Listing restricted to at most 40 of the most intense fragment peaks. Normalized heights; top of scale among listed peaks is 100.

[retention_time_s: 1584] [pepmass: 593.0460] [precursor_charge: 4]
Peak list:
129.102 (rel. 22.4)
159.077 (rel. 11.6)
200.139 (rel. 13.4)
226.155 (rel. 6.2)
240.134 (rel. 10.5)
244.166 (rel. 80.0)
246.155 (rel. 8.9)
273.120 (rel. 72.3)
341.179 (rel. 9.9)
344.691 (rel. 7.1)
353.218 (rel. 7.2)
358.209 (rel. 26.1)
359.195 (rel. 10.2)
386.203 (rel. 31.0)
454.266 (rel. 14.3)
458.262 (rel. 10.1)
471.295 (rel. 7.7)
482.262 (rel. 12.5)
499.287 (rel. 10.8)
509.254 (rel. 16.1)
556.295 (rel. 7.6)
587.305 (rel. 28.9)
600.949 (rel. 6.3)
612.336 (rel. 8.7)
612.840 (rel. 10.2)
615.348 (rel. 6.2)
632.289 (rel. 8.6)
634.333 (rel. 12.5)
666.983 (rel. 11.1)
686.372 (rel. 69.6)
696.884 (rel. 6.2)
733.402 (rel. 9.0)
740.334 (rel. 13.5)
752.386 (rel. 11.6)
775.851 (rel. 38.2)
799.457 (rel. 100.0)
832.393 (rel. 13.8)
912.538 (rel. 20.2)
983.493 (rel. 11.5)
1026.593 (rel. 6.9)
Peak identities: y9++ (509.254); y11++ (632.289); y13++ (740.334); y14++ (775.851); y15++ (832.393); y16+++ (600.949); y18+++ (666.983); y6-H2O++ (386.203); b2-H2O+ (240.134); b3-H2O+ (353.218); b6-H2O++ (344.691)
Best candidate: EKLPTHIACIMDGNGRWANSR
Posterior probability: 90%
Molecular formula: C100H161N33O30S2
Theoretical neutral mass: 2368.1529 Da
Mass error: +0.9 ppm
Explained intensity: 21%
Bonds covered: 7 of 20
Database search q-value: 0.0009
Organism: Akkermansia muciniphila
Precursor neutral mass: 2368.155 Da
Another precursor seems to contribute: TGNILVEVDPK (2+, m/z 592.83): b2+ (159.077); y2+ (244.166); b3+ (273.120); y3+ (359.195); y4+ (458.262); b5+ (499.287); y5+ (587.305); y6+ (686.372); y7+ (799.457); y8+ (912.538)

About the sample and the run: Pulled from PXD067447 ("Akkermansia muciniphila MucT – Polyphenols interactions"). Origin (species): Akkermansia muciniphila ATCC BAA-835. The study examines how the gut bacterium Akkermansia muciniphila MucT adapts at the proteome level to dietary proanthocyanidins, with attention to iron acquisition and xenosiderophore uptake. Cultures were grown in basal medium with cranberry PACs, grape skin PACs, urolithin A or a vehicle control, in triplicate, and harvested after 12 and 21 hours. Recorded for this sample: strain: MucT (ATCC BAA-835); material: cells; medium: basal medium; treatment: vehicle control; time: 21 h. The proteins were cleaved with trypsin. Instrument used: Orbitrap Exploris 480. Fragmentation used: HCD.